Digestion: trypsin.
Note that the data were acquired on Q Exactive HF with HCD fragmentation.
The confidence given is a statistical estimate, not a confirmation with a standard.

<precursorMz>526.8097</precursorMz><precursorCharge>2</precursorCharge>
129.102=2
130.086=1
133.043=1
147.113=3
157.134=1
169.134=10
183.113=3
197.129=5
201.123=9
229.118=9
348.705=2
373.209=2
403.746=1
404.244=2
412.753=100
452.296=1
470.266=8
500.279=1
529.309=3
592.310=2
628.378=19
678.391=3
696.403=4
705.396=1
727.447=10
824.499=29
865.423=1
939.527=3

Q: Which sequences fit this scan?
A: LDPVVRPEK [high, 99%]

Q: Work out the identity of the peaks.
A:
mz,ion
412.753,y7++
824.499,y7
628.378,y5
727.447,y6
169.134,internal PV-CO
201.123,a2
229.118,b2
470.266,y8++
197.129,internal PV
147.113,y1
939.527,y8
529.309,y4
678.391,internal PVVRPE
129.102,y1-H2O
373.209,y3
404.244,y7-NH3++
130.086,y1-NH3
452.296,internal PVVR
403.746,y7-H2O++

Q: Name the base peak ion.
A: The ion observed at m/z 412.753 is y7++. It represents the last 7 residues (PVVRPEK), charge 2+.